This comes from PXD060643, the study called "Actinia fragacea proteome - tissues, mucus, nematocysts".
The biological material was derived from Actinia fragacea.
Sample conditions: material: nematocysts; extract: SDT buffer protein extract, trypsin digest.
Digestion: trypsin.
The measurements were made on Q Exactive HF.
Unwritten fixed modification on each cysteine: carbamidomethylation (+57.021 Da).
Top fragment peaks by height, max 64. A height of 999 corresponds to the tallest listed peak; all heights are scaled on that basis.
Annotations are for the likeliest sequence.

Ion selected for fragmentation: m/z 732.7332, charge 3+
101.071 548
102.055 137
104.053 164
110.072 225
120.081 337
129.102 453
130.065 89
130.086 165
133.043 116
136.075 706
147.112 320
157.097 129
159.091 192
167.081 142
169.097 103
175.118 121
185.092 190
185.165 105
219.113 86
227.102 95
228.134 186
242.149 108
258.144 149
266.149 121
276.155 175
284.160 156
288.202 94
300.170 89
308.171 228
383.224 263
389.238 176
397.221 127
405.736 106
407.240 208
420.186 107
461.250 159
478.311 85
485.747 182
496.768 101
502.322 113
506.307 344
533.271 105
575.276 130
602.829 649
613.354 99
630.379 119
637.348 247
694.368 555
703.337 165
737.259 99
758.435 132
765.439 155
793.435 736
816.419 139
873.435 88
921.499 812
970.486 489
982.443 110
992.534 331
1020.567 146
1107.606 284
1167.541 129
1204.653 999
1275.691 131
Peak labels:
ion	m/z
Q immonium	101.071
E immonium	102.055
M immonium	104.053
H immonium	110.072
y1-H2O	129.102
y1-NH3	130.086
Y immonium	136.075
y1	147.112
internal GV	157.097
internal PS-H2O	167.081
internal AP	169.097
internal PS	185.092
internal VQ	228.134
internal QI	242.149
y2-H2O	258.144
internal PSV-H2O	266.149
y2	276.155
internal PSV	284.160
b3	308.171
y3	389.238
b8++	397.221
b4	407.240
internal YQQ	420.186
b9++	461.250
a5	478.311
b10++	496.768
y4	502.322
b5	506.307
internal YQQI	533.271
internal PSVYQ	575.276
y10++	602.829
y5-NH3	613.354
y5	630.379
b6	637.348
b7	694.368
internal PSVYQQ	703.337
y6	758.435
a8	765.439
b8	793.435
b9	921.499
b10	992.534
y8	1020.567
y9	1107.606
y10	1204.653
b13	1275.691
Proposed peptide: LGHVVMGVQAPSVYQQIIEK
Assignment confidence: 0.99
Next best: n/a
Chemical formula: C99H162N26O28S
Calculated mass: 2195.1773 Da
Precursor mass error: +0.2 ppm
Matched intensity: 80%
From protein: Eukaryotic translation initiation factor 3 subunit E (LOC116297784, A0A6P8I350)
Position in protein: 386-405
Measured neutral mass: 2195.178 Da